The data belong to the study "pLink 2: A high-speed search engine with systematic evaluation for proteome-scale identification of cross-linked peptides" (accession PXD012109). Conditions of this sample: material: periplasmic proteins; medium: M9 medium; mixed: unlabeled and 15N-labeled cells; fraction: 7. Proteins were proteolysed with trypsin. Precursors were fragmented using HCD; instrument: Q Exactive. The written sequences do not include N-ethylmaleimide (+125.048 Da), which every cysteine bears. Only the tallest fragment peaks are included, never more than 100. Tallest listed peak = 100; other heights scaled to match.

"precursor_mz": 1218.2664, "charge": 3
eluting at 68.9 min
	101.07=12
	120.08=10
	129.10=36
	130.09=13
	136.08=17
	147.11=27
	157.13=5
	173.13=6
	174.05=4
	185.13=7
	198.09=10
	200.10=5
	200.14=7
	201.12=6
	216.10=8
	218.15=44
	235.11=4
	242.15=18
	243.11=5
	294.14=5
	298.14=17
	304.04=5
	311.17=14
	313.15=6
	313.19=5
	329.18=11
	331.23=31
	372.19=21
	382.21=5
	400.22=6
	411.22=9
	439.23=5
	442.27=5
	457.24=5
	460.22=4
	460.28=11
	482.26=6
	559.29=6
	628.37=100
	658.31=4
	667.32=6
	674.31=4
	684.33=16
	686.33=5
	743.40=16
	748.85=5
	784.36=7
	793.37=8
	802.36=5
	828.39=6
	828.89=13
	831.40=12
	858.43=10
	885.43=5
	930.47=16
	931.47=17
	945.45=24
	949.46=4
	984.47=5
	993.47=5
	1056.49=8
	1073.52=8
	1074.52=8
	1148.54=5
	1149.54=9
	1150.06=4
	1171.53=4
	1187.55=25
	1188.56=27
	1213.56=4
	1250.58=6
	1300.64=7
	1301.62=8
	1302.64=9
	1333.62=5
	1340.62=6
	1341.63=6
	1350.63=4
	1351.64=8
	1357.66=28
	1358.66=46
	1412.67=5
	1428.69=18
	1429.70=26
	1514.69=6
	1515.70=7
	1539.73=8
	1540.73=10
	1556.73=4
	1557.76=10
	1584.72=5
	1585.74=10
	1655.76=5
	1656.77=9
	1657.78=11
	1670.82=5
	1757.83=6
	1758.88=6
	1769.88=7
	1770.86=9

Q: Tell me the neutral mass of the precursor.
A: 3651.777 Da, from (m/z − 1.00728) × 3.

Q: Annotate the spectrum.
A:
147.11 y1
218.15 y2
331.23 y3
460.28 y4
628.37 y6
743.40 y7
858.43 y8
945.45 y9
1073.52 y10
1187.55 y11
1300.64 y12
1357.66 y13
1428.69 y14
372.19 b3
684.33 b7
831.40 b8
930.47 b9
1148.54 b10
1350.63 b12
1584.72 b14
1655.76 b15
828.39 b15++
129.10 y1-H2O
130.09 y1-NH3
200.14 y2-H2O
201.12 y2-NH3
442.27 y4-H2O
1056.49 y10-NH3
1340.62 y13-NH3
1539.73 y15-NH3
1540.73 y29-NH3++
120.08 b2-H2O++
1333.62 b12-NH3
784.36 b14-NH3++
1556.73 a14
157.13 int(AL-CO)
185.13 int(AL)
198.09 int(QS-H2O)
200.10 int(QA)
216.10 int(QS)
235.11 int(YA)
242.15 int(LQ)
243.11 int(NQ)
298.14 int(PAE)
311.17 int(LQS-H2O)
313.15 int(PSGA)
313.19 int(ALQ)
329.18 int(LQS)
400.22 int(ALQS)
411.22 int(PAEI)
457.24 int(QSLQ)
460.22 int(PSGAF)
482.26 int(PAEIA)
559.29 int(PSGAFV)
101.07 immonium Q
136.08 immonium Y
931.47 b9 iso1
1074.52 y10 iso1
1188.56 y11 iso1
1341.63 y13-NH3 iso1
1358.66 y13 iso1
1429.70 y14 iso1
1656.77 b15 iso1
1657.78 b15 iso2

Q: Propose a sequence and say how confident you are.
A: KQDPSGAFVW[Dioxidation]TTYAALQSLQAGLNQSDDPAEIAK 90%

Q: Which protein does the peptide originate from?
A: Leu/Ile/Val-binding protein (livJ, P0AD98), residues 292 to 325; the same sequence is also encoded elsewhere (other genes: 1).

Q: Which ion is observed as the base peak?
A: The signal at m/z 628.37 is annotated y6: the last 6 residues (PAEIAK), charge 1+.